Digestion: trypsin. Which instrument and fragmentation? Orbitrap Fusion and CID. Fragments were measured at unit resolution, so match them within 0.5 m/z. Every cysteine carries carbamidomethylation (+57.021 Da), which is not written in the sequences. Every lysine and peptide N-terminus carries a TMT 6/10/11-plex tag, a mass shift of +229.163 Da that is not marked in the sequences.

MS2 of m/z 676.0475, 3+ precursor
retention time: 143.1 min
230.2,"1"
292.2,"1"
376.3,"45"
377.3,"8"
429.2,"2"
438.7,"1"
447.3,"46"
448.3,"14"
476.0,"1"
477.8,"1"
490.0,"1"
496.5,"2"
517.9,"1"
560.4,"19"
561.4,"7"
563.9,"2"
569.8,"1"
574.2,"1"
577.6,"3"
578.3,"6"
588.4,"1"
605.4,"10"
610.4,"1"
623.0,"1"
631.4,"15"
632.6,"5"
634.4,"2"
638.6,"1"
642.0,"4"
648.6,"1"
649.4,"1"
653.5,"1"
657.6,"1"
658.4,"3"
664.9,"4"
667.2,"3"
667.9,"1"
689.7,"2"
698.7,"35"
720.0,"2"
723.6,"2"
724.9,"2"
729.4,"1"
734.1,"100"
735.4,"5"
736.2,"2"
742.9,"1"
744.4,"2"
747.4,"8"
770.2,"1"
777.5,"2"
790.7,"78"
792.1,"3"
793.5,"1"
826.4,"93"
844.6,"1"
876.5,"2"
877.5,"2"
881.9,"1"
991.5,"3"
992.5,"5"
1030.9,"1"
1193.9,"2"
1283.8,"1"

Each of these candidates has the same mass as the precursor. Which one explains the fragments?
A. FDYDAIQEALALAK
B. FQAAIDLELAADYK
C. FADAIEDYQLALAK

Candidate C, FADAIEDYQLALAK. b and y ions that find a matching peak: 7 for A, 3 for B and 10 for C.

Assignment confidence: 99%
Marked peaks: 376.3 = y1; 447.3 = y2; 560.4 = y3; 561.4 = y3 M+1; 631.4 = y4; 632.6 = y4 M+1; 642.0 = b9²⁺; 698.7 = b10²⁺; 724.9 = b11-H2O²⁺; 734.1 = b11²⁺; 747.4 = b5; 790.7 = b12²⁺; 826.4 = b13²⁺; 991.5 = b7